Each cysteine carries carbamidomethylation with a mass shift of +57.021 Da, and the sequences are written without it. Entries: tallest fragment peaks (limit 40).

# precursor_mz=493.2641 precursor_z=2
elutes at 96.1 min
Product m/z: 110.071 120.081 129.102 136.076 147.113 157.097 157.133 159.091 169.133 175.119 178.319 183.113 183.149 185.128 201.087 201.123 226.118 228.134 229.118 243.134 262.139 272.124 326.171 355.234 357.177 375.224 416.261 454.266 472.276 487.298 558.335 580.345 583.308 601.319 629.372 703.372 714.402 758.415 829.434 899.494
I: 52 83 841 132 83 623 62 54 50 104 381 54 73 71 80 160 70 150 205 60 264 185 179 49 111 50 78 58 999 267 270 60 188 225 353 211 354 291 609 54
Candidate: (carb)-LDLEPIDK
Confidence: 0.90
Modified residues: carbamylation on the N-terminus
Chemical formula: C43H72N10O16
Precursor mass error: +0.9 ppm
Share of listed intensity explained: 62%
Cleavages seen: 7 of 7
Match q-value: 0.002
Labelled peaks:
472.276	y4
129.102	a1
157.097	b1
829.434	y7
714.402	y6
262.139	y2
601.319	y5
229.118	DL internal
583.308	y5-H2O
272.124	b2
326.171	PID internal
201.123	DL-CO internal
147.113	y1
243.134	LE internal
454.266	y4-H2O
375.224	y3

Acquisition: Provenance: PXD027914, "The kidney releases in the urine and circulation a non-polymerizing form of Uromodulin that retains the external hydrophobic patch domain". The sample: organism: Homo sapiens; method: Orbitrap Fusion Lumos, trypsin digest, EThcD. The proteins underwent trypsin digestion. The peptide ions were fragmented by HCD.